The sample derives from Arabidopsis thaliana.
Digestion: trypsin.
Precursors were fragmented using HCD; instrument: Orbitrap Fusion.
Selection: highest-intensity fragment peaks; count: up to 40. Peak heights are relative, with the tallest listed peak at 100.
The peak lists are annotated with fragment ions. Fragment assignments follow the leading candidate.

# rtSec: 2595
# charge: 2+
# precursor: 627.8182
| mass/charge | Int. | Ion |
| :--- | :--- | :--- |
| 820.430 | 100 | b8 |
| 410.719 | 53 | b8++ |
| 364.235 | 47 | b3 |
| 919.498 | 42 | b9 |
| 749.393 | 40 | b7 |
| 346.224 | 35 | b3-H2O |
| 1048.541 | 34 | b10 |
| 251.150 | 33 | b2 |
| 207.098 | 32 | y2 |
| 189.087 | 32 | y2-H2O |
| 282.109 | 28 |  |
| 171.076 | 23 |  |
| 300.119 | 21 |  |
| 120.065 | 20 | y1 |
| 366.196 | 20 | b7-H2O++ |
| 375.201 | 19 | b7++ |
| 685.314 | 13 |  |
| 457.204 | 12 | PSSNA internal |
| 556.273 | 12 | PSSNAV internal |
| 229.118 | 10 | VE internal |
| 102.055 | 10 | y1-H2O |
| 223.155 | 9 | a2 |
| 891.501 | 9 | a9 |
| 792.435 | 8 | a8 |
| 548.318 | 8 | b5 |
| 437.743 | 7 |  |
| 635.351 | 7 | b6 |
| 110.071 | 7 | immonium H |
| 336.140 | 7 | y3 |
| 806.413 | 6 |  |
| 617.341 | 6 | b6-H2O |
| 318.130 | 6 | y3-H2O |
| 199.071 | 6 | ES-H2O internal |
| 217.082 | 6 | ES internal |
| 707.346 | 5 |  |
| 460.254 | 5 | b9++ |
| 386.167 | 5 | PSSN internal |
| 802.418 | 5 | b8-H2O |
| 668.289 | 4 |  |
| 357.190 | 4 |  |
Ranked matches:
- HLIPSSNAVEST (0.99)
Modified residues: none
Precursor error: -2.7 ppm
Intensity explained: 85%
Cleavages seen: 9 of 11
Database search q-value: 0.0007
Precursor neutral mass: 1253.622 Da
Specificity: one end was not made by the enzyme